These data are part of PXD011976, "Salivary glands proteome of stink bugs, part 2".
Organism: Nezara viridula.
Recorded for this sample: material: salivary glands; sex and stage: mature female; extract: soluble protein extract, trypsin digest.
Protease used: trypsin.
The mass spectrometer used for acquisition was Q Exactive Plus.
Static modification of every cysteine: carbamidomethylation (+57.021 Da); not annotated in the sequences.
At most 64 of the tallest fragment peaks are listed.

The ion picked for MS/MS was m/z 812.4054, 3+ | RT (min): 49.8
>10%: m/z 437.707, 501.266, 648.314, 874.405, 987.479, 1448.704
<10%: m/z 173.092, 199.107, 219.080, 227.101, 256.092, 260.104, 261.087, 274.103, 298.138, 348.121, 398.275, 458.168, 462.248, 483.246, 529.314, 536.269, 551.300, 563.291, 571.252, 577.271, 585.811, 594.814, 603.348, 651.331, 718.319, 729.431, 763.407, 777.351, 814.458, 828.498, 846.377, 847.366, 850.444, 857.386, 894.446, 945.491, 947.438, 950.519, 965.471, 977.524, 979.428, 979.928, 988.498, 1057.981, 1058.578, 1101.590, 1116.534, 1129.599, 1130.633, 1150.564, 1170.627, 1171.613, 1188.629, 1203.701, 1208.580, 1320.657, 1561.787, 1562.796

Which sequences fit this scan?
* KGVLMSLVSGESMEIPEADVMGR [very high, 99%]

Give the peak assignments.
| m/z | ion |
|---|---|
| 199.107 | int(PE-CO) |
| 219.080 | int(MS) |
| 227.101 | int(PE) |
| 256.092 | int(SGE-H2O) |
| 261.087 | int(ME) |
| 274.103 | int(SGE) |
| 298.138 | int(PEA) |
| 348.121 | int(ESM) |
| 398.275 | b4 |
| 437.707 | y8(2+) |
| 462.248 | y4 |
| 529.314 | b5 |
| 551.300 | b11(2+) |
| 577.271 | y5 |
| 585.811 | b12-H2O(2+) |
| 594.814 | b12(2+) |
| 648.314 | y6 |
| 651.331 | b13-H2O(2+) |
| 729.431 | b7 |
| 777.351 | y7 |
| 828.498 | b8 |
| 857.386 | y8-NH3 |
| 874.405 | y8 |
| 894.446 | b17(2+) |
| 987.479 | y9 |
| 1101.590 | b11 |
| 1116.534 | y10 |
| 1170.627 | b12-H2O |
| 1171.613 | b12-NH3 |
| 1188.629 | b12 |
| 1448.704 | b14 |
| 1561.787 | b15 |
| 1562.796 | b15 M+1 |

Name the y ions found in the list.
y4, y5, y6, y7, y8, y9 and y10.

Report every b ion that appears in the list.
b4, b5, b7, b8, b11, b12, b14, b15 and b17.

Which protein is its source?
Cyclin-dependent kinase 10 (NEZAVI_LOCUS1970, A0A9P0H0Z2), residues 40 to 62.

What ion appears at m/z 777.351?
m/z 777.351 = y7; the last 7 residues (EADVMGR), charge 1+.